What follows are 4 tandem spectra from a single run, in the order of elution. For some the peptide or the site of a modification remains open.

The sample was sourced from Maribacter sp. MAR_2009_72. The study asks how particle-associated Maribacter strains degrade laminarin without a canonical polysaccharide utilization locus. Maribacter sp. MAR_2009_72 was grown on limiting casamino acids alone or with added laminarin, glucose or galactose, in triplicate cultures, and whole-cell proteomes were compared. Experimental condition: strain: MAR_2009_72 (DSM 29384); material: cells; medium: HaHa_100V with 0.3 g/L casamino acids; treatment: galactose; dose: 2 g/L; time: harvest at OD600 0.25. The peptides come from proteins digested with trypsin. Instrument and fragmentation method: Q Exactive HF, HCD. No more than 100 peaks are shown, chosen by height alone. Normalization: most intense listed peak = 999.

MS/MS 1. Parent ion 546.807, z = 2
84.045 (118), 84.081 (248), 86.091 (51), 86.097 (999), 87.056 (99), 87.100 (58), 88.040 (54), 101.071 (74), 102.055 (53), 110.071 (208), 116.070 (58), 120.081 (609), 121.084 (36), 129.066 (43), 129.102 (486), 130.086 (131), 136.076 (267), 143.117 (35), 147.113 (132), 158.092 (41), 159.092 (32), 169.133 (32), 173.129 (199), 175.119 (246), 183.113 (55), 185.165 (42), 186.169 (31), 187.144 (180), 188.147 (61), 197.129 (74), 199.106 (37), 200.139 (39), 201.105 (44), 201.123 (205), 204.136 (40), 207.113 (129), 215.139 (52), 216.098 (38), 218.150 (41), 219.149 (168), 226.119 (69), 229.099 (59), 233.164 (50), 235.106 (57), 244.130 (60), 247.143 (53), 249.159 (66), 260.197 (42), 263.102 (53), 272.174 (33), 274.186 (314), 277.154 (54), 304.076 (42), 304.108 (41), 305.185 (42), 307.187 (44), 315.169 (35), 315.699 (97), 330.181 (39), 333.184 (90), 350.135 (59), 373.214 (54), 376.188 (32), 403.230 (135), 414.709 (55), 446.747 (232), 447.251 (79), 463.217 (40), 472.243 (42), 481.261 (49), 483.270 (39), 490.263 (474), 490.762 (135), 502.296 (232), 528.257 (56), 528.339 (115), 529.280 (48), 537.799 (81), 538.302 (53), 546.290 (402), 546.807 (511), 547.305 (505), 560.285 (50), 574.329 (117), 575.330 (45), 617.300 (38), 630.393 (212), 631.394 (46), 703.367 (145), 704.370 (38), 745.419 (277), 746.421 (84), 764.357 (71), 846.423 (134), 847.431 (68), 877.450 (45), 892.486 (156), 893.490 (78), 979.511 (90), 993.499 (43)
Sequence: LSFDNQKLK, tentative, 60%; LSDFNQKLK, doubtful, 10%
Interpreted peaks for the leading candidate:
84.045  imm(Q-NH3)
84.081  imm(K-NH3)
86.097  imm(L/I)
87.056  imm(N)
87.100  imm(L/I) isotope
88.040  imm(D)
101.071  imm(Q)
120.081  imm(F)
121.084  imm(F) isotope
129.102  y1-H2O
130.086  y1-NH3
147.113  y1
173.129  a2
183.113  b2-H2O
201.123  b2
207.113  int SF-CO
235.106  int SF
260.197  y2
263.102  int FD
307.187  y5-NH3++
315.699  y5++
330.181  b3-H2O
350.135  int SFD
373.214  y6++
446.747  y7++
447.251  y7++ isotope
463.217  b4
481.261  y8-H2O++
490.263  y8++
490.762  y8++ isotope
537.799  parent-H2O++
538.302  parent-H2O++ isotope
546.807  parent++
547.305  parent++ isotope
630.393  y5
631.394  y5 isotope
745.419  y6
746.421  y6 isotope
892.486  y7
893.490  y7 isotope
979.511  y8

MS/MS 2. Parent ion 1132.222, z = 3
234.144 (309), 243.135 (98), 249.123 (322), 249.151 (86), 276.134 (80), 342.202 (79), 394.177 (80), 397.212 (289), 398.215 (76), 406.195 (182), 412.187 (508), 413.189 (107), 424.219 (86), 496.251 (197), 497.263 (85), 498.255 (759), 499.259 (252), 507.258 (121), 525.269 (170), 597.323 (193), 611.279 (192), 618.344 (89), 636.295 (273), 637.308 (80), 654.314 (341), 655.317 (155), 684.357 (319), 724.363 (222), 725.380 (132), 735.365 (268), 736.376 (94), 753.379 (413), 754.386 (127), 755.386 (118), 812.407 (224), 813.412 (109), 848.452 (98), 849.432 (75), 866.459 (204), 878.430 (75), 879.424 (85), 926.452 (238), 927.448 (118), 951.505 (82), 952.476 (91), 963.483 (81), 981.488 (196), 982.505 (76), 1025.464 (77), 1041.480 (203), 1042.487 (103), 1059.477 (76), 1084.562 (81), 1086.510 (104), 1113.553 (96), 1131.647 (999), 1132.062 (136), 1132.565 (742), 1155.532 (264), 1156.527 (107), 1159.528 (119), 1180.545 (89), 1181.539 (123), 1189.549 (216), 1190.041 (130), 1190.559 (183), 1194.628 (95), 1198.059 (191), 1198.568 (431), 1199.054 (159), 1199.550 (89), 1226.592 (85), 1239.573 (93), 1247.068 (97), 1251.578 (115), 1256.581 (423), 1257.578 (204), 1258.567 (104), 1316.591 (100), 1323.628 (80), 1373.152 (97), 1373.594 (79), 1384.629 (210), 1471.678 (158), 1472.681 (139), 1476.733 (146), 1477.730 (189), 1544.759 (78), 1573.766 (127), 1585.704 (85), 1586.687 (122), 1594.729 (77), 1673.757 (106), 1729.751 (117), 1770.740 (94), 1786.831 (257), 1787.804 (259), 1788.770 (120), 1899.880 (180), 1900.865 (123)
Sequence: not identified

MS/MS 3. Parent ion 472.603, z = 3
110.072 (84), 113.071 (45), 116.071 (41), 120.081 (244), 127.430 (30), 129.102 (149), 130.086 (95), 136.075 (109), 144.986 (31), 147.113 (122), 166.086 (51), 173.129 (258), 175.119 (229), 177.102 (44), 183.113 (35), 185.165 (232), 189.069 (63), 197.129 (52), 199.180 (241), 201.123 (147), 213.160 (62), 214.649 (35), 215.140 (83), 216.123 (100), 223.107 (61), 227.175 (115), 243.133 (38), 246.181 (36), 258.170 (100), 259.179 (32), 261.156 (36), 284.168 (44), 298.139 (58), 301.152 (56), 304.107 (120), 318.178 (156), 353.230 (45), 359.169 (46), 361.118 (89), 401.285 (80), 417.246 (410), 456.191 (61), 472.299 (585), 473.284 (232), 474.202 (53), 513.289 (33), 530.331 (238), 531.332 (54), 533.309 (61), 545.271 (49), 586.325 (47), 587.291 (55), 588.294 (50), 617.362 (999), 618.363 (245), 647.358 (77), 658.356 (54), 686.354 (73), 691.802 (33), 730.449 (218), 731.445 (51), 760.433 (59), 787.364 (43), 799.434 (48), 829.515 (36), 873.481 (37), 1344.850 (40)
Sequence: no confident match

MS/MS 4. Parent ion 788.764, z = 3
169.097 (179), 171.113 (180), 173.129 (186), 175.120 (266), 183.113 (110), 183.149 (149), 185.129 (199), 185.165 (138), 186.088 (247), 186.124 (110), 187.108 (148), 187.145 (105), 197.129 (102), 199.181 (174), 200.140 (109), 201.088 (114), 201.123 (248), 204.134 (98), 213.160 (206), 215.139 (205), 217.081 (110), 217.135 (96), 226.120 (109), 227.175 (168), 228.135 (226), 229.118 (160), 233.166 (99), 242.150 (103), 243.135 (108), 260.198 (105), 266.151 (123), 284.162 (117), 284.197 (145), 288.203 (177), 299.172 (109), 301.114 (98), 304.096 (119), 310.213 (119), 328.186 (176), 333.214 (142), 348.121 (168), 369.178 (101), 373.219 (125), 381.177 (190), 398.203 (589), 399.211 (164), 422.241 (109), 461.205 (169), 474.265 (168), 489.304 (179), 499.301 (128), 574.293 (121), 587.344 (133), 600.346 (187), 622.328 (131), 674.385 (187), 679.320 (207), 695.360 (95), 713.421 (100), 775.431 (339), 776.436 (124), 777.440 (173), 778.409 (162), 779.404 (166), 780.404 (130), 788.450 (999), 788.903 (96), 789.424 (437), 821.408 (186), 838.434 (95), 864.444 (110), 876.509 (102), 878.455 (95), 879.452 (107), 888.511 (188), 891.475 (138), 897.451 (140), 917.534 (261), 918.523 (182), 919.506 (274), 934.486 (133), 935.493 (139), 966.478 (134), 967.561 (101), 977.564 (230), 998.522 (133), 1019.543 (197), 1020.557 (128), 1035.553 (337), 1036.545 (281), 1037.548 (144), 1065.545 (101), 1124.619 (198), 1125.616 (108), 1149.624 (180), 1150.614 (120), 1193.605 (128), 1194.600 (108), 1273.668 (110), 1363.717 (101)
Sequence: TDMLIIGAGPTGLFTVFEAGLLK, fairly confident, 85%
Interpreted peaks:
187.145  y3++
217.081  b2
260.198  y2
348.121  b3
461.205  b4
574.293  b5
775.431  y15++
777.440  y7
876.509  y8
977.564  y9
1124.619  y10
1125.616  y10 isotope